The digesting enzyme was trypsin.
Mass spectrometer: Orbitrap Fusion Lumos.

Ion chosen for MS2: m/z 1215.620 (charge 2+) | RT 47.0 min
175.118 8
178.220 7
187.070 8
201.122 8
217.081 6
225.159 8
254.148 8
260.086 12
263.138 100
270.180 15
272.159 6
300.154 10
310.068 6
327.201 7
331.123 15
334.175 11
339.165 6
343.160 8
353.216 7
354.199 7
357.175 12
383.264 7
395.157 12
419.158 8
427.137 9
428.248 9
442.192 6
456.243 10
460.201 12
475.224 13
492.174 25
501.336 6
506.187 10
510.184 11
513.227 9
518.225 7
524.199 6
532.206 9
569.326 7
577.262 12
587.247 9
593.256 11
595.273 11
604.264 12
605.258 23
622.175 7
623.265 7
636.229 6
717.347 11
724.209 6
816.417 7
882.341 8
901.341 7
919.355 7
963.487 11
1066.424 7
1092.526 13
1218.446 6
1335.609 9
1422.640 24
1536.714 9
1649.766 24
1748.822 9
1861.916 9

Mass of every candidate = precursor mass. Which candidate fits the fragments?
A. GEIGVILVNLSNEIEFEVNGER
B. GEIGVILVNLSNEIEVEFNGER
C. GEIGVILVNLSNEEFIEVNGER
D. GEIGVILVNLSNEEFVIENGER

D, sequence GEIGVILVNLSNEEFVIENGER.

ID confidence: confident, 99%
Fragment annotation: 175.118 is y1 | 187.070 is b2 | 270.180 is internal IGV | 272.159 is a3 | 300.154 is b3 | 327.201 is internal LVN | 331.123 is internal SNE | 339.165 is b4-H2O | 357.175 is b4 | 383.264 is internal IGVI | 428.248 is a5 | 456.243 is b5 | 475.224 is y4 | 569.326 is b6 | 604.264 is y5 | 717.347 is y6 | 816.417 is y7 | 963.487 is y8 | 1092.526 is y9 | 1335.609 is y11 | 1422.640 is y12 | 1649.766 is y14 | 1748.822 is y15 | 1861.916 is y16